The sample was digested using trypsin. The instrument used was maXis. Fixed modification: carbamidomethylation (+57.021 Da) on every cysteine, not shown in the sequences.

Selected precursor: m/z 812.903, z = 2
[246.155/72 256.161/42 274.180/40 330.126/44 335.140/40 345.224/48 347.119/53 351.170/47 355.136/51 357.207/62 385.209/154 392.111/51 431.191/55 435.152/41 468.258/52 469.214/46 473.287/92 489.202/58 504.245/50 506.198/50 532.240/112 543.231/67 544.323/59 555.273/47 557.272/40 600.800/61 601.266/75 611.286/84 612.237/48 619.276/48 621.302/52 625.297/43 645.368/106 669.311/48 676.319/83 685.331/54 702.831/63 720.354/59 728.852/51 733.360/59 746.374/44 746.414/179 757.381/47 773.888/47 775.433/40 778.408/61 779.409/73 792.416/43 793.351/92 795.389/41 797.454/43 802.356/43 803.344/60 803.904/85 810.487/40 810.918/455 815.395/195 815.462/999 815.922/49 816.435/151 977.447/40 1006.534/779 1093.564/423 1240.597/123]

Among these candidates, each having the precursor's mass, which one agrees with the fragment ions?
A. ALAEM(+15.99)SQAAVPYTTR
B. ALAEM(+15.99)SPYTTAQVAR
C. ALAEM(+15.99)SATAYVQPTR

B; ALAEM(+15.99)SPYTTAQVAR. Per candidate, the matched b and y ions number 8 for A, 14 for B and 9 for C.

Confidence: 99%
What each peak is: 246.155 is y2+ | 345.224 is y3+ | 473.287 is y4+ | 544.323 is y5+ | 645.368 is y6+ | 746.414 is y7+ | 1006.534 is y9+ | 1093.564 is y10+ | 1240.597 is y11+ | 685.331 is y12++ | 256.161 is b3+ | 385.209 is b4+ | 532.240 is b5+ | 619.276 is b6+ | 676.319 is y12-H2O++ | 555.273 is b6-CH4SO+ | 601.266 is b6-H2O+ | 815.395 is b8-CH4SO+ | 504.245 is a5+ | 803.904 is parent-H2O++ | 435.152 is AEM(+15.99)S internal